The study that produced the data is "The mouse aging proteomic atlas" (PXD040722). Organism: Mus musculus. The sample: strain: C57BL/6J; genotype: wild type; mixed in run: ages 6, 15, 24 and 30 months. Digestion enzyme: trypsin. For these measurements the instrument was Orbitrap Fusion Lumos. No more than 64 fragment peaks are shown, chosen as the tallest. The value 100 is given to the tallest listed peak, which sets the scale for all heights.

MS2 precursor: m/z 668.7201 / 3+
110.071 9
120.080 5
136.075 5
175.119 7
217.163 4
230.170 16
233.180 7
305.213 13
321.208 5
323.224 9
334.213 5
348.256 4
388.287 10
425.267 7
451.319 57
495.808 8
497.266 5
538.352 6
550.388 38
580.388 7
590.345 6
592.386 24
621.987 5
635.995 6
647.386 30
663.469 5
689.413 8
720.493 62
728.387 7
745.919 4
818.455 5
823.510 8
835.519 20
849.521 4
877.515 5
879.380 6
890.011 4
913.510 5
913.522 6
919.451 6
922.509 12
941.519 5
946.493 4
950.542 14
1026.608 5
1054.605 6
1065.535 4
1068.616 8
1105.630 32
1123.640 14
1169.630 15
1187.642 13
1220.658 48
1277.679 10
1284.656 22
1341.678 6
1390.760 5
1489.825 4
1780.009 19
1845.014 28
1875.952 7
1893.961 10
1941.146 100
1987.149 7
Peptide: [TMTpro]-RFSM[Oxidation]VIDN[Deamidated]GIVK[TMTpro] (0.99)
Modified residues: a TMTpro tag on the N-terminus, oxidation on M4, deamidation on N8 and a TMTpro tag on K12
Chemical formula: C77[13C]14H152N18[15N]4O25S
Intensity explained: 49%
From protein: Peroxiredoxin-5, mitochondrial (Prdx5, P99029)
Protein positions: 176-187
Organism: Mus musculus
Neutral mass: 2003.138 Da
Order not fixed by the main ion series: R1-V5
Ions assigned:
110.071 9 unknown
120.080 5 Imm-F
136.075 5 unknown
175.119 7 unknown
217.163 4 unknown
230.170 16 unknown
233.180 7 unknown
305.213 13 tag ion
321.208 5 unknown
323.224 9 unknown
334.213 5 unknown
348.256 4 unknown
388.287 10 unknown
425.267 7 unknown
451.319 57 y1
495.808 8 unknown
497.266 5 unknown
538.352 6 unknown
550.388 38 y2
580.388 7 a2
590.345 6 unknown
592.386 24 unknown
621.987 5 unknown
635.995 6 unknown
647.386 30 precursor-CH4SO^3+
663.469 5 y3
689.413 8 unknown
720.493 62 y4
728.387 7 unknown
745.919 4 unknown
818.455 5 unknown
823.510 8 unknown
835.519 20 y5
849.521 4 unknown
877.515 5 b5-CH4SO
879.380 6 unknown
890.011 4 unknown
913.510 5 unknown
913.522 6 a5
919.451 6 unknown
922.509 12 unknown
941.519 5 b5
946.493 4 unknown
950.542 14 y6
1026.608 5 a6
1054.605 6 b6
1065.535 4 unknown
1068.616 8 unknown
1105.630 32 b7-CH4SO
1123.640 14 unknown
1169.630 15 b7
1187.642 13 unknown
1220.658 48 b8-CH4SO
1277.679 10 b9-CH4SO
1284.656 22 b8
1341.678 6 b9
1390.760 5 b10-CH4SO
1489.825 4 b11-CH4SO
1780.009 19 unknown
1845.014 28 unknown
1875.952 7 unknown
1893.961 10 unknown
1941.146 100 unknown
1987.149 7 unknown